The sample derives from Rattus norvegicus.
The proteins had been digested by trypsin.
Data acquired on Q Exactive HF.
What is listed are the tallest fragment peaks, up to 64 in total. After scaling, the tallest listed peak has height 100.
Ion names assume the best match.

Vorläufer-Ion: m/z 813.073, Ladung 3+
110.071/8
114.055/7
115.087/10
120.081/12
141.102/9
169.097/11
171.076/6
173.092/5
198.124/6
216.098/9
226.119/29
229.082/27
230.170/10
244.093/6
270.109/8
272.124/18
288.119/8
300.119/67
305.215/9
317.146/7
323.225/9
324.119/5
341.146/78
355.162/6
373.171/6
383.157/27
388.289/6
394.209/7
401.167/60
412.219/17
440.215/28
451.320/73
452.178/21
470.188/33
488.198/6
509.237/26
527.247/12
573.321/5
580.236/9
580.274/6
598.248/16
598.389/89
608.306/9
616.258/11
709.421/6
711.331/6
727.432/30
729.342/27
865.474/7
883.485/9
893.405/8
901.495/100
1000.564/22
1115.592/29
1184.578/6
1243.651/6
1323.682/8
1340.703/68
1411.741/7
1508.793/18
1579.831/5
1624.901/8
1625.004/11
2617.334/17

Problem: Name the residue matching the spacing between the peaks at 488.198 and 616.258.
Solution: The gap amounts to 128.060; the matching residue is glutamine (Q) at residue mass 128.059.

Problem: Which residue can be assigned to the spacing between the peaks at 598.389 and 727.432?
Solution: Gap: 129.043 | Match: glutamate (E) | Residue mass: 129.043

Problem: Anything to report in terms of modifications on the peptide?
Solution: Yes. What should be reported: acetylation on the N-terminus and a TMTpro tag on K20.

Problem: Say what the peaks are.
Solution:
m/z 451.320: y1
m/z 598.389: y2
m/z 727.432: y3
m/z 901.495: y5
m/z 1000.564: y6
m/z 1115.592: y7
m/z 1243.651: y8
m/z 1340.703: y9
m/z 1411.741: y10
m/z 1508.793: y11
m/z 1579.831: y12
m/z 114.055: b1
m/z 229.082: b2
m/z 300.119: b3
m/z 401.167: b4
m/z 488.198: b5
m/z 616.258: b6
m/z 729.342: b7
m/z 709.421: y3-H2O
m/z 883.485: y5-H2O
m/z 1323.682: y9-NH3
m/z 383.157: b4-H2O
m/z 470.188: b5-H2O
m/z 598.248: b6-H2O
m/z 711.331: b7-H2O
m/z 272.124: a3
m/z 373.171: a4
m/z 141.102: int. AP-CO
m/z 169.097: int. AP
m/z 173.092: int. AT
m/z 198.124: int. PQ-CO
m/z 216.098: int. SQ
m/z 226.119: int. PQ
m/z 244.093: int. QD
m/z 270.109: int. DAT-H2O
m/z 288.119: int. DAT
m/z 317.146: int. TSQ
m/z 341.146: int. PQD
m/z 394.209: int. PAPQ
m/z 440.215: int. PQDV
m/z 509.237: int. PAPQD
m/z 527.247: int. PQDVS
m/z 608.306: int. PAPQDV
m/z 120.081: Imm-F
m/z 305.215: intact tag

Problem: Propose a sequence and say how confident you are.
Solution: [Acetyl]-ADATSQLEAPAPQDVSSEFK[TMTpro] 0.99